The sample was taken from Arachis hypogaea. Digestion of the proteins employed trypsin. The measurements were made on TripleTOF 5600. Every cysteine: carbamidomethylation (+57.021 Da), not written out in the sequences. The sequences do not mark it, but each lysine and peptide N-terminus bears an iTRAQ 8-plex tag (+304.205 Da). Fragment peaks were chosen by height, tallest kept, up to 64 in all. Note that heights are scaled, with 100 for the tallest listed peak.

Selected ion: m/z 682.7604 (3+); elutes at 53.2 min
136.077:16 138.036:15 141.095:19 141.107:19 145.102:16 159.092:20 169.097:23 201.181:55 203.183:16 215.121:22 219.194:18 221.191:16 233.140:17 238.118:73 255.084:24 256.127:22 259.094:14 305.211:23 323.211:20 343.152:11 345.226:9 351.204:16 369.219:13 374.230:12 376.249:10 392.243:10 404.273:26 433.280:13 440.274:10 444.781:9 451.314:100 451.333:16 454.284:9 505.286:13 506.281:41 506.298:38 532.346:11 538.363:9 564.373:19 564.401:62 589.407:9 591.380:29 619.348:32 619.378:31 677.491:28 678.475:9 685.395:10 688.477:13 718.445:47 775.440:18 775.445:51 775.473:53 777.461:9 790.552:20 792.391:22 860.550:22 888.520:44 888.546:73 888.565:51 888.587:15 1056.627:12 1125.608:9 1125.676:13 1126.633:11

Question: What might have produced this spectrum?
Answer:
  SNIVGLPASLLLLK (99%)

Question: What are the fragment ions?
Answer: internal PAS-H2O = 238.118, internal PAS = 256.127, tag ion = 305.211, b1 = 392.243, y1 = 451.314, b2 = 506.281, y2 = 564.401, a3 = 591.380, b3 = 619.378, y3 = 677.491, b4 = 718.445, b5 = 775.473, a6 = 860.550, b6 = 888.546, b8 = 1056.627, b9-H2O = 1125.676, b9-NH3 = 1126.633

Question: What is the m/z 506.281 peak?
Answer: m/z 506.281 = b2; the first 2 residues (SN), charge 1+.

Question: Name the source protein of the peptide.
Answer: Uncharacterized protein (Ahy_B06g080530, A0A444YI88), residues 270 to 283; number of other genes with the same peptide: 1.

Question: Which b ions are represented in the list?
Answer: b1, b2, b3, b4, b5, b6 and b8.